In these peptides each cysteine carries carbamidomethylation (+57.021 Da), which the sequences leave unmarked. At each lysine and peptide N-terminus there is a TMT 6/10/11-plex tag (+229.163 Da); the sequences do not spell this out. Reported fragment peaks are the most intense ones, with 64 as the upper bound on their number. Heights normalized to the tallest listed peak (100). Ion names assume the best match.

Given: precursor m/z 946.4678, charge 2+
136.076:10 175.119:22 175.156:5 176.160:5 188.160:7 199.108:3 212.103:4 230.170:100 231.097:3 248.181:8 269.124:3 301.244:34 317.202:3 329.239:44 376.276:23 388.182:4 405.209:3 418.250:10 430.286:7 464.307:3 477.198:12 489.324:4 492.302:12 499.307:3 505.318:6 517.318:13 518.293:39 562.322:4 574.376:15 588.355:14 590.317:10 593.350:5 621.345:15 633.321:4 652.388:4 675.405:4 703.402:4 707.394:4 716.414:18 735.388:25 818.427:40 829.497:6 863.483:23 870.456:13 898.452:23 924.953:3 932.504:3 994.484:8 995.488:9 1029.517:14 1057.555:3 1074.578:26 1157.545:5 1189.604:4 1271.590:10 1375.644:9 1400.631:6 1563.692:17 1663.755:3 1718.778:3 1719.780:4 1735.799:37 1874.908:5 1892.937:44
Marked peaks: {"175.119": "y1", "405.209": "y3", "518.293": "y4", "633.321": "y5", "994.484": "y8", "1157.545": "y9", "1271.590": "y10", "1400.631": "y11", "1563.692": "y12", "329.239": "b1", "492.302": "b2", "621.345": "b3", "735.388": "b4", "898.452": "b5", "388.182": "y3-NH3", "301.244": "a1", "464.307": "a2", "593.350": "a3", "707.394": "a4", "870.456": "a5", "477.198": "int(PTYD)", "136.076": "immonium Y", "230.170": "whole tag", "995.488": "y8 isotope"}
ID: VYENYPTYDLTER
Chance of being right: 0.99
Runners-up: none
Precursor mass error: +0.4 ppm; Bond coverage: 9 of 12; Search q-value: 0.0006; Protein match: Protein DEK (DEK, P35659); Species: Homo sapiens; Precursor neutral mass: 1890.921 Da

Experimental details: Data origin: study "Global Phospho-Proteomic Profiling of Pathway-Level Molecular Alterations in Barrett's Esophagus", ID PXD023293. The origin of the sample is Homo sapiens. Conditions of this sample: material: esophageal biopsy; multiplexed: Barrett's esophagus, paired adjacent normal and non-Barrett's control biopsies. Digestion was done with trypsin. Data were collected on Q Exactive HF-X. Fragments with a clear isotope pattern were recalculated as singly charged ions.